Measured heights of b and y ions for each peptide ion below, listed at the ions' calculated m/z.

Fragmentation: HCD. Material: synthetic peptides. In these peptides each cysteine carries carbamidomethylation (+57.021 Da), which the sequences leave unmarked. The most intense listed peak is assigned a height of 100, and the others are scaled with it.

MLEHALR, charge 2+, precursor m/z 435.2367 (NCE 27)
175.119:11 [y1],245.132:27 [b2],248.653:28 [y4^2+],288.203:9 [y2],313.174:21 [y5^2+]
359.240:22 [y3],369.716:38 [y6^2+],374.174:5 [b3],496.299:55 [y4],511.233:5 [b4]
582.270:3 [b5],625.342:100 [y5],695.354:2 [b6],738.426:37 [y6]

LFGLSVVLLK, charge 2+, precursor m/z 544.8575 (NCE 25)
147.113:2 [y1],260.197:2 [y2],261.160:29 [b2],318.181:14 [b3],373.281:3 [y3]
431.265:3 [b4],472.349:2 [y4],488.315:8 [y9^2+],571.418:3 [y5],658.450:22 [y6]
771.534:6 [y7],828.555:100 [y8],975.624:18 [y9]

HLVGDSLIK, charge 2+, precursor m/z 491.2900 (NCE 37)
147.113:54 [y1],251.150:100 [b2],260.197:34 [y2],350.219:15 [b3],373.281:5 [y3]
407.240:5 [b4],460.313:20 [y4],522.267:20 [b5],575.340:2 [y5],609.299:52 [b6]
632.361:17 [y6],722.383:23 [b7],731.430:36 [y7],835.467:3 [b8],844.514:17 [y8]

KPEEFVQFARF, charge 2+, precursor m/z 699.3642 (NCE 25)
166.086:17 [y1],226.155:35 [b2],322.187:10 [y2],355.198:7 [b3],393.224:9 [y3]
484.240:9 [b4],540.293:23 [y4],616.825:32 [b10^2+],631.309:6 [b5],635.317:67 [y10^2+]
668.352:35 [y5],730.377:12 [b6],767.420:29 [y6],914.488:41 [y7],1043.531:42 [y8]
1172.573:100 [y9],1269.626:38 [y10]

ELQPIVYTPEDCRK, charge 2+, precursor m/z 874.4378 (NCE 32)
147.113:7 [y1],243.134:10 [b2],371.193:22 [b3],453.211:3 [y7^2+],463.245:50 [y3]
578.271:7 [y4],581.329:3 [b5],689.345:32 [y11^2+],804.367:66 [y6],905.415:40 [y7]
1068.478:80 [y8],1167.546:51 [y9],1280.630:12 [y10],1377.683:100 [y11]

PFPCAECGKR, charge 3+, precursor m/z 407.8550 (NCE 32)
175.119:34 [y1],245.128:20 [b2],260.637:6 [y4^2+],303.214:3 [y2],360.235:17 [y3]
360.677:6 [y6^2+],440.692:38 [y7^2+],489.218:100 [y8^2+],502.212:3 [b4],520.266:38 [y4]
562.752:6 [y9^2+],573.249:2 [b5],649.309:31 [y5],720.346:82 [y6],880.376:91 [y7]
977.429:3 [y8]

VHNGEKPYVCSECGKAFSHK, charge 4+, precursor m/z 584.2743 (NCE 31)
147.113:28 [y1],237.135:100 [b2],284.172:10 [y2],351.178:15 [b3],371.204:7 [y3]
381.698:4 [b7^2+],463.230:7 [b8^2+],467.732:10 [y8^2+],512.764:5 [b9^2+],518.272:10 [y4]
537.242:21 [b5],557.254:20 [y14^3+],575.769:33 [y10^2+],589.309:25 [y5],599.952:5 [y15^3+]
655.784:34 [y11^2+],661.973:12 [y17^3+],665.337:12 [b6],684.309:4 [b18^3+],699.988:83 [y18^3+]
700.817:5 [b12^2+],705.319:30 [y12^2+],729.995:4 [b19^3+],745.674:9 [y19^3+],774.426:9 [y7]
786.850:13 [y13^2+],809.343:5 [b14^2+],835.377:60 [y14^2+],899.424:9 [y15^2+],908.909:4 [b16^2+]
934.456:11 [y8],1024.521:4 [b9],1063.499:4 [y9],1150.531:5 [y10],1310.562:8 [y11]

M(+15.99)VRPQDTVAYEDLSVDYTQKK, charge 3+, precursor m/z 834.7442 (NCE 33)
147.113:23 [y1],275.208:16 [y2],372.179:13 [b6^2+],422.703:45 [b7^2+],504.314:23 [y4]
507.755:29 [b9^2+],667.377:23 [y5],743.350:52 [b6],782.404:32 [y6],844.398:65 [b7]
881.473:29 [y7],943.467:58 [b8],968.505:48 [y8],1014.504:100 [b9],1081.589:29 [y9]
1177.567:16 [b10],1178.560:19 [b20^2+],1196.616:26 [y10],1325.658:32 [y11]

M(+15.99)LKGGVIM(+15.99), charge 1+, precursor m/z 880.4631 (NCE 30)
166.053:12 [y1],261.127:48 [b2],279.137:22 [y2],389.222:35 [b3],446.243:22 [b4]
492.249:19 [y5],503.265:21 [b5],602.333:100 [b6],620.344:55 [y6],715.417:88 [b7]
733.428:12 [y7]

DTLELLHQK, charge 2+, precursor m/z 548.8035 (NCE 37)
147.113:11 [y1],217.082:69 [b2],275.171:34 [y2],319.703:2 [y5^2+],330.166:14 [b3]
384.224:2 [y6^2+],412.230:100 [y3],440.766:9 [y7^2+],459.209:18 [b4],491.290:2 [y8^2+]
525.314:40 [y4],572.293:5 [b5],638.398:55 [y5],685.377:1 [b6],767.441:61 [y6]
822.436:1 [b7],880.525:26 [y7]

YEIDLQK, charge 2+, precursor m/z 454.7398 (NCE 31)
147.113:13 [y1],275.171:21 [y2],293.113:48 [b2],388.255:30 [y3],503.282:36 [y4]
521.224:4 [b4],616.366:100 [y5],745.409:60 [y6]

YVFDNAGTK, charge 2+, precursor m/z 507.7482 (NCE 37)
147.113:8 [y1],248.160:10 [y2],263.139:18 [b2],305.182:32 [y3],376.219:25 [y4]
490.262:32 [y5],605.289:26 [y6],752.357:100 [y7],851.426:14 [y8]

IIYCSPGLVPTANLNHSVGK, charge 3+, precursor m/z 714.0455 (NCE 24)
147.113:1 [y1],204.134:4 [y2],227.175:53 [b2],390.235:14 [y4],527.294:2 [y5]
550.269:5 [b4],569.304:43 [y11^2+],618.838:8 [y12^2+],637.301:5 [b5],641.337:4 [y6]
675.380:2 [y13^2+],703.891:5 [y14^2+],752.418:88 [y15^2+],754.421:1 [y7],791.376:5 [b7]
795.934:67 [y16^2+],868.464:6 [y8],875.951:33 [y17^2+],904.460:10 [b8],939.501:3 [y9]
957.481:100 [y18^2+],1003.528:7 [b9],1014.023:6 [y19^2+],1040.548:3 [y10],1137.601:66 [y11]
1236.670:7 [y12],1503.828:2 [y15]